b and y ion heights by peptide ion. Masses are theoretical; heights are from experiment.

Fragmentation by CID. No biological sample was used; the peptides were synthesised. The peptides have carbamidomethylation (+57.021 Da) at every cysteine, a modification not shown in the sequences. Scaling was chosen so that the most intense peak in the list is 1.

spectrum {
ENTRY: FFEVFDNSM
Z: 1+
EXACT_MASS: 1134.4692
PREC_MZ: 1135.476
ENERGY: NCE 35
351.133, 0.013 "y3"
424.187, 0.221 "b3"
466.160, 0.052 "y4"
523.255, 0.364 "b4"
613.229, 0.493 "y5"
670.324, 0.416 "b5"
712.297, 0.312 "y6"
785.350, 0.559 "b6"
841.340, 0.182 "y7"
899.393, 0.468 "b7"
986.425, 1.000 "b8"
988.408, 0.013 "y8"
}

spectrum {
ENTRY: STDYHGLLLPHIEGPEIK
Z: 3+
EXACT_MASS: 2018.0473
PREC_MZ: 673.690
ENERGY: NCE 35
243.650, 0.030 "y4++"
260.197, 0.220 "y2"
272.160, 0.020 "y5++"
302.622, 0.020 "b5++"
304.114, 0.060 "b3"
331.132, 0.020 "b6++"
387.674, 0.050 "b7++"
389.239, 0.040 "y3"
393.224, 0.030 "y7++"
444.217, 0.040 "b8++"
461.753, 0.250 "y8++"
467.177, 0.050 "b4"
486.292, 0.110 "y4"
500.759, 0.050 "b9++"
510.280, 0.560 "y9++"
543.314, 0.260 "y5"
549.285, 0.040 "b10++"
566.822, 0.200 "y10++"
604.236, 0.260 "b5"
617.814, 0.440 "b11++"
623.364, 0.100 "y11++"
679.906, 0.010 "y12++"
708.417, 0.420 "y13++"
738.878, 0.170 "b13++"
767.388, 0.060 "b14++"
774.342, 0.090 "b7"
776.946, 0.370 "y14++"
785.440, 0.340 "y7"
815.915, 0.070 "b15++"
858.478, 0.160 "y15++"
880.436, 1.000 "b16++"
887.426, 0.250 "b8"
915.991, 0.150 "y16++"
922.499, 0.130 "y8"
936.978, 0.260 "b17++"
966.515, 0.040 "y17++"
1000.510, 0.410 "b9"
1019.552, 0.280 "y9"
1097.563, 0.020 "b10"
1132.636, 0.010 "y10"
1234.621, 0.020 "b11"
1347.706, 0.010 "b12"
}

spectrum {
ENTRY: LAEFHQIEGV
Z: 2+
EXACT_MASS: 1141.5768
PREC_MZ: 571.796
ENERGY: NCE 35
175.108, 0.180 "y2"
185.128, 0.070 "b2"
299.653, 0.040 "b5++"
304.150, 0.170 "y3"
314.171, 0.050 "b3"
341.680, 0.030 "y6++"
363.682, 0.010 "b6++"
415.214, 0.010 "y7++"
417.234, 0.040 "y4"
420.224, 0.060 "b7++"
461.239, 0.060 "b4"
479.735, 0.070 "y8++"
484.745, 0.430 "b8++"
513.256, 1.000 "b9++"
515.254, 0.060 "y9++"
545.293, 0.080 "y5"
598.298, 0.070 "b5"
682.352, 0.110 "y6"
726.357, 0.090 "b6"
829.420, 0.100 "y7"
839.441, 0.900 "b7"
958.463, 0.210 "y8"
968.484, 0.870 "b8"
1025.505, 0.160 "b9"
1029.500, 0.040 "y9"
}

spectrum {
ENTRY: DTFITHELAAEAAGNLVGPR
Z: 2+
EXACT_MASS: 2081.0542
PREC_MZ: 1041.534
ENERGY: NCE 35
329.193, 0.167 "y3"
364.150, 0.067 "b3"
428.262, 0.100 "y4"
527.786, 0.100 "y11++"
541.346, 0.100 "y5"
550.275, 0.067 "b10++"
563.304, 0.067 "y12++"
578.282, 0.333 "b5"
614.796, 0.067 "b11++"
619.846, 0.100 "y13++"
655.389, 0.267 "y6"
684.367, 0.100 "y14++"
685.833, 0.100 "b13++"
712.410, 0.600 "y7"
714.344, 0.067 "b14++"
715.341, 0.167 "b6"
752.897, 0.167 "y15++"
771.365, 0.100 "b15++"
783.447, 0.467 "y8"
803.421, 0.233 "y16++"
827.907, 0.267 "b16++"
844.384, 0.533 "b7"
854.484, 0.767 "y9"
859.963, 0.133 "y17++"
877.441, 0.367 "b17++"
905.952, 0.100 "b18++"
933.497, 0.200 "y18++"
954.479, 0.167 "b19++"
957.468, 0.733 "b8"
983.527, 0.600 "y10"
984.021, 0.933 "y19++"
1028.505, 0.433 "b9"
1054.564, 0.700 "y11"
1099.542, 0.367 "b10"
1125.601, 1.000 "y12"
1228.584, 0.400 "b11"
1238.685, 0.767 "y13"
1299.622, 0.333 "b12"
1367.728, 0.467 "y14"
1370.659, 0.367 "b13"
1427.680, 0.100 "b14"
1504.787, 0.400 "y15"
1541.723, 0.100 "b15"
1605.834, 0.167 "y16"
1654.807, 0.067 "b16"
1753.875, 0.200 "b17"
}

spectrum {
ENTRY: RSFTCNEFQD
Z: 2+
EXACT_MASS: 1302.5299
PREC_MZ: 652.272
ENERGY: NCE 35
244.140, 0.160 "b2"
262.103, 0.110 "y2"
391.209, 0.110 "b3"
409.172, 0.170 "y3"
492.257, 0.080 "b4"
521.724, 0.230 "b8++"
538.214, 0.120 "y4"
585.753, 1.000 "b9++"
766.330, 0.130 "b6"
812.288, 0.040 "y6"
895.373, 0.430 "b7"
913.336, 0.110 "y7"
1042.441, 0.320 "b8"
1060.404, 0.010 "y8"
}

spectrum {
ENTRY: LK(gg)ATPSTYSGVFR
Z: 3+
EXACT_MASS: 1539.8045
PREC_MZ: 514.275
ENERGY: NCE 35
175.119, 0.020 "y1"
264.661, 0.020 "b4++"
283.158, 0.050 "y5++"
313.187, 0.020 "b5++"
322.187, 0.160 "y2"
356.229, 0.110 "b2"
356.703, 0.100 "b6++"
364.690, 0.290 "y6++"
407.227, 0.100 "b7++"
415.214, 0.220 "y7++"
421.256, 0.170 "y3"
427.266, 0.050 "b3"
458.730, 0.020 "y8++"
478.277, 0.890 "y4"
488.759, 0.580 "b8++"
507.256, 0.040 "y9++"
528.314, 0.100 "b4"
532.275, 0.740 "b9++"
557.780, 0.010 "y10++"
560.785, 0.110 "b10++"
565.309, 1.000 "y5"
593.299, 0.040 "y11++"
610.320, 0.180 "b11++"
683.854, 0.080 "b12++"
712.399, 0.130 "b6"
714.367, 0.030 "y12++"
728.373, 0.230 "y6"
813.446, 0.250 "b7"
829.420, 0.040 "y7"
976.510, 0.020 "b8"
}

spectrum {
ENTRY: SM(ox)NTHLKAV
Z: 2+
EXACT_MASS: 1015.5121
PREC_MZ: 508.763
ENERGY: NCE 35
189.123, 0.080 "y2"
215.655, 0.020 "y4++"
235.075, 0.050 "b2"
317.218, 0.160 "y3"
349.118, 0.010 "b3"
414.705, 0.320 "b7++"
430.302, 0.130 "y4"
450.165, 1.000 "b4"
465.247, 0.070 "y8++"
567.361, 0.040 "y5"
587.224, 0.070 "b5"
700.308, 0.200 "b6"
782.452, 0.100 "y7"
828.403, 0.170 "b7"
899.440, 0.030 "b8"
}

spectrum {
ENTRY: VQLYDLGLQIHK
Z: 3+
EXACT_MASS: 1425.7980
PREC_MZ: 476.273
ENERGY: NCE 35
228.134, 0.100 "b2"
341.218, 0.020 "b3"
404.756, 0.090 "y7++"
462.269, 0.010 "y8++"
525.314, 0.010 "y4"
543.801, 0.130 "y9++"
600.343, 1.000 "y10++"
619.309, 0.030 "b5"
640.854, 0.010 "b11++"
664.372, 0.110 "y11++"
695.420, 0.020 "y6"
}

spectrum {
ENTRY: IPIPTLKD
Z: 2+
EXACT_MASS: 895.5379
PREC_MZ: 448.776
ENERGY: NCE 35
134.045, 0.010 "y1"
211.144, 0.300 "b2"
262.140, 0.020 "y2"
287.166, 0.040 "y5++"
324.228, 0.170 "b3"
343.708, 0.130 "y6++"
375.224, 0.020 "y3"
382.257, 0.050 "b7++"
392.234, 0.950 "y7++"
421.281, 0.040 "b4"
476.271, 0.020 "y4"
522.329, 0.030 "b5"
573.324, 1.000 "y5"
635.413, 0.120 "b6"
686.408, 0.280 "y6"
763.508, 0.050 "b7"
783.461, 0.290 "y7"
}

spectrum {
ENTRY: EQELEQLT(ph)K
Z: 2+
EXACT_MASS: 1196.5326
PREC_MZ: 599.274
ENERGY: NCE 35
258.108, 0.070 "b2"
328.127, 0.350 "y2"
387.151, 0.030 "b3"
441.211, 0.350 "y3"
470.723, 0.090 "y7++"
500.235, 0.040 "b4"
534.752, 0.020 "y8++"
569.269, 0.700 "y4"
629.278, 0.030 "b5"
698.312, 1.000 "y5"
757.336, 0.020 "b6"
811.396, 0.430 "y6"
870.420, 0.040 "b7"
940.439, 0.370 "y7"
1051.434, 0.010 "b8"
}

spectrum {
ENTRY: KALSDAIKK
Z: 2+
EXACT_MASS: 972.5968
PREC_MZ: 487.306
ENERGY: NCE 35
147.113, 0.132 "y1"
200.139, 0.079 "b2"
275.208, 0.132 "y2"
313.223, 0.079 "b3"
387.740, 0.079 "y7++"
388.292, 0.053 "y3"
400.255, 0.053 "b4"
423.258, 0.316 "y8++"
459.329, 0.368 "y4"
515.282, 0.316 "b5"
574.356, 0.079 "y5"
586.320, 0.053 "b6"
661.388, 0.342 "y6"
699.404, 0.631 "b7"
774.472, 0.553 "y7"
827.499, 0.816 "b8"
845.509, 1.000 "y8"
}

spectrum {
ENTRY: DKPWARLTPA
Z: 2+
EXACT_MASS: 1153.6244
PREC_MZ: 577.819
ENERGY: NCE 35
187.108, 0.130 "y2"
244.129, 0.060 "b2"
288.155, 0.020 "y3"
434.245, 0.020 "b7++"
456.259, 0.440 "y8++"
484.769, 0.150 "b8++"
520.306, 0.290 "y9++"
533.296, 0.050 "b9++"
557.341, 0.030 "y5"
598.298, 0.010 "b5"
628.378, 0.060 "y6"
754.399, 0.010 "b6"
814.457, 0.060 "y7"
867.484, 0.040 "b7"
911.510, 1.000 "y8"
968.531, 0.370 "b8"
}

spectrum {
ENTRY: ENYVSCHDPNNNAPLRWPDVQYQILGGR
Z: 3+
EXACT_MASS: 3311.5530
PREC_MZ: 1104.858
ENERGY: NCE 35
407.156, 0.010 "b3"
794.423, 0.040 "y13++"
806.452, 0.010 "y7"
890.346, 0.030 "b7"
899.492, 0.150 "y15++"
934.510, 0.010 "y8"
935.010, 0.070 "y16++"
941.418, 0.020 "b16++"
992.032, 0.020 "y17++"
1005.373, 0.150 "b8"
1033.579, 0.190 "y9"
1034.458, 0.150 "b17++"
1049.053, 0.040 "y18++"
1082.984, 0.030 "b18++"
1140.498, 0.090 "b19++"
1154.601, 1.000 "y20++"
1212.114, 0.150 "y21++"
1216.469, 0.010 "b10"
1245.659, 0.070 "y11"
1254.062, 0.010 "b21++"
1280.644, 0.100 "y22++"
1335.593, 0.010 "b22++"
1360.659, 0.080 "y23++"
1404.175, 0.180 "y24++"
1431.738, 0.030 "y12"
1444.555, 0.020 "b12"
1453.709, 0.020 "y25++"
1456.164, 0.010 "b24++"
1512.707, 0.010 "b25++"
1515.592, 0.030 "b13"
}

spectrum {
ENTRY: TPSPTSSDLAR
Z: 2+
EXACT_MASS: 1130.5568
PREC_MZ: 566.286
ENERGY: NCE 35
175.119, 0.050 "y1"
199.108, 0.280 "b2"
246.156, 0.030 "y2"
286.140, 0.110 "b3"
324.669, 0.020 "y6++"
359.240, 0.230 "y3"
375.193, 0.030 "y7++"
383.193, 0.050 "b4"
423.719, 0.400 "y8++"
467.235, 1.000 "y9++"
474.267, 0.070 "y4"
484.240, 0.080 "b5"
515.762, 0.470 "y10++"
561.299, 0.120 "y5"
648.331, 0.230 "y6"
749.379, 0.620 "y7"
773.331, 0.180 "b8"
846.432, 1.000 "y8"
886.415, 0.010 "b9"
933.464, 0.490 "y9"
957.452, 0.060 "b10"
1030.516, 0.020 "y10"
}